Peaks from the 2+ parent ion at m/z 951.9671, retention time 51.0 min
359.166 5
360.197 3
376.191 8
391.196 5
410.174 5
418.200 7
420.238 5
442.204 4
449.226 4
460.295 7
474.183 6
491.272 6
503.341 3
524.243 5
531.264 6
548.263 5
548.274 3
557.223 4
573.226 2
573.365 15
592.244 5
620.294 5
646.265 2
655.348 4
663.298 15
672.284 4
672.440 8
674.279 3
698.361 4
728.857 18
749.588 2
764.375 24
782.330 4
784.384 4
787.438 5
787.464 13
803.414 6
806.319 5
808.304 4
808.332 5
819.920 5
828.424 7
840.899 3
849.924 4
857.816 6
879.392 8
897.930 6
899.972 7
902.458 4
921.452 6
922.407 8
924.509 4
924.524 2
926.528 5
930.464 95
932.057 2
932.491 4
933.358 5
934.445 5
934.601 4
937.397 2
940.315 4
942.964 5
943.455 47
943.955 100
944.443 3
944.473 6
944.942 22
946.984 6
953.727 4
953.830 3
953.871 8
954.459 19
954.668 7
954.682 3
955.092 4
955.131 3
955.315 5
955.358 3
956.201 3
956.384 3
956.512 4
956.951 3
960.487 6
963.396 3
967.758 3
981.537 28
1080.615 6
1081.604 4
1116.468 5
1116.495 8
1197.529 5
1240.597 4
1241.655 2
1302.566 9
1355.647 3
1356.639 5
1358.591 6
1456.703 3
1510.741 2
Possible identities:
  GFK[Carbamyl]ATDC[Carbamidomethyl]VGHDVATLLR [likely, 80%]
  [Carbamyl]-GFKATDC[Carbamidomethyl]VGHDVATLLR [unlikely, 10%]
Same sequence; the site is what is uncertain.
Measured neutral mass: 1901.920 Da
Interpreted peaks under the best match: 359.166 [b3-NH3], 376.191 [b3], 491.272 [y9(2+)], 531.264 [b5-NH3], 548.274 [b5], 573.365 [y5], 646.265 [b6-NH3], 663.298 [b6], 672.440 [y6], 728.857 [y13(2+)], 764.375 [y14(2+)], 787.464 [y7], 806.319 [b7-NH3], 849.924 [y15(2+)], 922.407 [b8], 924.524 [y8], 942.964 [precursor-H2O(2+)], 943.455 [precursor-NH3(2+)], 943.955 [precursor-NH3(2+) iso1], 981.537 [y9], 1080.615 [y10], 1116.495 [b10], 1355.647 [y12], 1456.703 [y13], 1510.741 [y14-NH3]

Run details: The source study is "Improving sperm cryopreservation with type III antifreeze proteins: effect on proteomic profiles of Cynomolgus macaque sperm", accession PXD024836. Sample conditions: organism: Macaca fascicularis; material: sperm. Digestion enzyme: trypsin. Data acquired on timsTOF Pro.